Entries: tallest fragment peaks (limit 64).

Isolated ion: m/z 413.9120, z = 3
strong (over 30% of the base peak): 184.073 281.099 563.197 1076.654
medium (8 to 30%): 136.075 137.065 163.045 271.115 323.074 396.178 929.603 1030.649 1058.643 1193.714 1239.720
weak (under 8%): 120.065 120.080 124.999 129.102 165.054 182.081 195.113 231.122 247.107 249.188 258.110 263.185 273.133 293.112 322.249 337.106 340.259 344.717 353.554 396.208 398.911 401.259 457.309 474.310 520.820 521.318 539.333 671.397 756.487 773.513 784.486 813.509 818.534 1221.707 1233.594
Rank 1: VLRRYIKEY [0.90]
Modifications: none; Molecular formula: C58H94N16O14; Calculated monoisotopic mass: 1238.7135 Da; Mass error: +0.5 ppm; Share of listed intensity explained: 18%; Backbone bonds with an ion: 5 of 8; Observed mass: 1238.714 Da; Order not fixed by the main ion series: V1-R4
Identified fragments: 136.075 Y immonium, 182.081 y1, 263.185 b4^2+, 293.112 y2-H2O, 344.717 b5^2+, 401.259 b6^2+, 520.820 b8-H2O^2+, 521.318 b8-NH3^2+, 671.397 b5-NH3, 784.486 b6-NH3, 929.603 b7, 1030.649 a8, 1058.643 b8, 1239.720 precursor

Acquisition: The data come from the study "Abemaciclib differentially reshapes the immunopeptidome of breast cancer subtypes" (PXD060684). The sample derives from Homo sapiens. MHC-I associated peptides dried, solubilized in 5% ACN/4% formic acid, separated on 25 cm Aurora C18 column with 106-min gradient on Vanquish Neo UHPLC; Orbitrap Ascend, DDA with HCD 27%. Sample details: strain: CAMA-1; material: cell line; health: breast adenocarcinoma (HR+); treatment: abemaciclib. Measurement was carried out with no protease digestion. MS used: LTQ FT.